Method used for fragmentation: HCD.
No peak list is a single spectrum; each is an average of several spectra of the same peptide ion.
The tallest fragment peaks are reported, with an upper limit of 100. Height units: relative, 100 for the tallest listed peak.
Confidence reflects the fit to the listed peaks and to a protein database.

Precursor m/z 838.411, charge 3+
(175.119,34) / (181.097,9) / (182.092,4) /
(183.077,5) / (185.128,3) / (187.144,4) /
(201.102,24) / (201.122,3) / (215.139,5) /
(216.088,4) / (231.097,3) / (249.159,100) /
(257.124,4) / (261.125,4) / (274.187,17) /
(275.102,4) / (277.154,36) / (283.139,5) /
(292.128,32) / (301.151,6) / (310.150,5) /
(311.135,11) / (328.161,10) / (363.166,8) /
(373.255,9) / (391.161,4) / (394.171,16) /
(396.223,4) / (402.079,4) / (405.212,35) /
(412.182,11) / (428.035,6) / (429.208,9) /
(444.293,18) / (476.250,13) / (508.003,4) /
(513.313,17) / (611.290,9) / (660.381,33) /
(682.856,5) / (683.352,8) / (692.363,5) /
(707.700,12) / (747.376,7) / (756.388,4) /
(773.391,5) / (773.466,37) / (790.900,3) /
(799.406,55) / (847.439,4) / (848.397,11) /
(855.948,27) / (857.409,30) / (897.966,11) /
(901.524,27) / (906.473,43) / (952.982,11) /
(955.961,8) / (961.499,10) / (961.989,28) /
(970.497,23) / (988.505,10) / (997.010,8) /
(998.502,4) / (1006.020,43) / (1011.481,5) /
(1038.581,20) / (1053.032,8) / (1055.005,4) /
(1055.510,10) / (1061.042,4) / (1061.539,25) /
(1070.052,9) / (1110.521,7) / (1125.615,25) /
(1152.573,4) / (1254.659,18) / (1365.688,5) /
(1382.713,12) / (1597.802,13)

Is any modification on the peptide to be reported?
The answer is yes: phosphorylation on S17.

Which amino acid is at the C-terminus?
Arginine, symbol R.

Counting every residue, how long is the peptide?
Number of residues: 21.

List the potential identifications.
LYQAQTLSQQESHQLFS(ph)AVVR, very high

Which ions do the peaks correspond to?
249.159 a2, 799.406 y14-H3PO4++, 906.473 y16-H3PO4++, 1006.020 y18-H3PO4++, 773.466 y7-H3PO4, 277.154 b2, 405.212 b3, 175.119 y1, 660.381 y6-H3PO4, 292.128 int. YQ, 901.524 y8-H3PO4, 855.948 y15-H3PO4++, 1125.615 y10-H3PO4, 970.497 y17-H3PO4++, 1038.581 y9-H3PO4, 1254.659 y11-H3PO4, 444.293 y4, 274.187 y2, 513.313 y5-H3PO4, 476.250 b4, 1597.802 y14-H3PO4, 1382.713 y12-H3PO4, 848.397 y14++, 328.161 int. QAQ, 611.290 y5, 1070.052 y19-H3PO4++, 373.255 y3, 429.208 int. QAQT, 363.166 int. YQA, 1110.521 y19-NH3++, 301.151 int. AQT, 283.139 int. AQT-H2O, 215.139 int. TL, 257.124 int. QQ, 1055.005 y18++, 187.144 int. TL-CO, 201.122 int. LS